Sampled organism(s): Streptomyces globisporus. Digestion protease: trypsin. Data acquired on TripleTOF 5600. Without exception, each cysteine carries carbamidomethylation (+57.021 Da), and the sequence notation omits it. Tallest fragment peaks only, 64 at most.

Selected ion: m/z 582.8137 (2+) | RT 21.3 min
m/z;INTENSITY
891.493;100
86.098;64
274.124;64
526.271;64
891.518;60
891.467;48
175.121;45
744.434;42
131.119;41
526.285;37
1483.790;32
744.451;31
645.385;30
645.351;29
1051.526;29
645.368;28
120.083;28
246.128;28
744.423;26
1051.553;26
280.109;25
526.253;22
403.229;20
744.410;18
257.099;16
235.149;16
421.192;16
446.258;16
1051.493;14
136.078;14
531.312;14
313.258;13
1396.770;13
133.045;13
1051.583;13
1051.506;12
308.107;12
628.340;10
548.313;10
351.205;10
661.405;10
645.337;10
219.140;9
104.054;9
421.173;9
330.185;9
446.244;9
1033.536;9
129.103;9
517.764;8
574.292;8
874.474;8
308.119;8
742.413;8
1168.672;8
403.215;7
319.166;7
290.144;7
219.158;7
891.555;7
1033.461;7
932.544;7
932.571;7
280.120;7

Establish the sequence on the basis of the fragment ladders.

From precursor m/z 582.8137 and charge 2+, the neutral mass comes to 1163.613 Da.

Stepping through the y ions from the C-terminus, beginning from water plus a proton (19.018):
y1 175.121: +156.103 = R
y2 290.144: +115.023 = D
y3 403.229: +113.085 = L/I
y5 645.368: +242.139 = a gap that could be E + L/I, or K + N
y6 744.434: +99.066 = V
y7 891.493: +147.059 = F
y8 1051.526: +160.033 = C(+57.02)
The whole peptide (MH+) lies 113.09 above the last y ion, matching L/I

b-ion ladder, read starting at the N-terminus, from a single proton (1.007):
b2 274.124: +273.117 = a gap that could be C(+57.02) + L/I, or S + W
b3 421.192: +147.068 = F

That gives LCFV[242.139 Da]LDR; these steps do not settle the rest. Read L as L or I.

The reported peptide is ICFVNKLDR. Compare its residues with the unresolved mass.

242.139 = NK (calculated 242.138)
The whole peptide comes to 1163.612 Da, against 1163.613 measured.

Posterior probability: 99%
Labelled peaks: 175.121 is y1, 290.144 is y2, 403.229 is y3, 645.368 is y5, 744.434 is y6, 891.493 is y7, 446.258 is y7^2, 1051.526 is y8, 526.271 is y8^2, 274.124 is b2, 421.192 is b3, 628.340 is y5-NH3, 874.474 is y7-NH3, 1033.536 is y8-H2O, 517.764 is y8-NH3^2, 246.128 is a2, 574.292 is precursor-NH3^2, 280.109 is internal-CF-CO, 308.107 is internal-CF, 86.098 is immonium L/I, 120.083 is immonium F